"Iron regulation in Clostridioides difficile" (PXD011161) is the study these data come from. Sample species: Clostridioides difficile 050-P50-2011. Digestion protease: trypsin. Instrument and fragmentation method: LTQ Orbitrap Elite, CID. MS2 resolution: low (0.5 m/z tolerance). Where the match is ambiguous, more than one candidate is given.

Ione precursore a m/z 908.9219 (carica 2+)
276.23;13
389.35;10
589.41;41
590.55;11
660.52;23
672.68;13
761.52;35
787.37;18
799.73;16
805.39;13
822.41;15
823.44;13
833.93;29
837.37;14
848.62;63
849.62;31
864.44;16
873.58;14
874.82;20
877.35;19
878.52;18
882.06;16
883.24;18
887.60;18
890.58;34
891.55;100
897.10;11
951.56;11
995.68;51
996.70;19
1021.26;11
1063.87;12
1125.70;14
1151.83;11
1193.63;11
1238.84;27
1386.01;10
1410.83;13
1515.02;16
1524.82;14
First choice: SNTEM[+15.9949]NEFSTASLITR
Posterior probability: 99%
Molecular formula: C74H121N21O30S | Monoisotopic mass: 1815.8309 Da | Precursor mass error: -0.9 ppm | Bond coverage: 9 of 15 | Observed mass: 1815.829 Da | Cleavage: one end was not made by the enzyme | Order taken from the database: S1-T3, E4-M5, N6-E7, S12-L13, T15-R16
Fragment assignments:
- y8+, 848.62
- y9+, 995.68
- y5+, 589.41
- y7+, 761.52
- y8+ 13C, 849.62
- y11+, 1238.84
- y6+, 660.52
- y9+ 13C, 996.70
- y14-H2O++, 799.73
- y13+, 1515.02
- b7+, 822.41
- b14-NH3+, 1524.82
- b7-NH3+, 805.39
- y2+, 276.23
- b8-H2O+, 951.56
- y5+ 13C, 590.55
- y3+, 389.35